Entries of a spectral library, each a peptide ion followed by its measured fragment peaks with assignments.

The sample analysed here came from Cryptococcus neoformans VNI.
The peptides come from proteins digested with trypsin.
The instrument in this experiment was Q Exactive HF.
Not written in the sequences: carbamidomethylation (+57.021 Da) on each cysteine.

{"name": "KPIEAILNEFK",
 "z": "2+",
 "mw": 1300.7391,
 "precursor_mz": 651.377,
 "mz": [70.066,72.081,84.081,86.097,101.108,102.055,110.071,120.081,129.102,130.086,131.081,136.076,147.076,147.113,159.076,169.134,171.149,173.128,175.119,183.149,185.092,197.128,199.144,201.123,211.144,212.659,215.139,217.135,226.155,266.150,284.160,294.181,314.207,321.227,339.238,510.769,557.273,587.329,642.370,642.867],
 "intensity": [0.85,0.70,1.00,0.93,0.27,0.11,0.10,0.80,0.95,0.15,0.08,0.59,0.14,0.56,0.09,0.20,0.10,0.24,0.10,0.18,0.12,0.15,0.09,0.33,0.16,0.64,0.08,0.08,0.32,0.10,0.12,0.78,0.11,0.14,0.21,0.14,0.09,0.26,0.20,0.36],
 "ion": ["imm. P","","imm. K-NH3","imm. L/I","a1","imm. E","","imm. F","y1-H2O","y1-NH3","","","","y1","","","","","","int(PI-CO)","","","","","int(PI)","","","","b2","","","y2","","b3-H2O","b3","","","y10 2+","p-H2O 2+","p-NH3 2+"]}
Posterior probability: 99%

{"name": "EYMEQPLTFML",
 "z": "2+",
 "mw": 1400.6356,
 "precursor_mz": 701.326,
 "mz": [56.050,61.011,70.066,72.081,84.081,86.097,101.071,104.053,120.081,129.102,132.102,136.076,147.077,147.113,183.149,185.165,215.139,240.099,247.110,249.124,251.121,258.108,261.090,263.142,265.117,279.116,293.113,294.182,312.191,389.149,406.142,410.211,424.154,535.184,590.302,681.252,712.696,721.396,747.431,1087.064],
 "intensity": [0.25,0.06,0.23,0.46,0.06,1.00,0.06,1.00,0.77,0.07,0.20,0.13,0.05,0.06,0.05,0.06,0.05,0.05,0.12,0.08,0.08,0.10,0.11,0.55,0.07,0.15,0.10,0.05,0.06,0.10,0.11,0.06,0.06,0.05,0.06,0.08,0.06,0.15,0.06,0.05],
 "ion": ["","","imm. P","","","imm. L/I","imm. Q","imm. M","imm. F","","y1","imm. Y","","","","","int(LT)","int(EQ-H2O)","","int(TF)","int(FM-CO)","int(EQ)","int(ME)","y2","a2","int(FM)","b2","int(PLT-H2O)","int(PLT)","int(MEQ)","b3-H2O","y3","b3","b4-H2O","int(PLTFM)","b5","","y6","",""]}
Posterior probability: 99%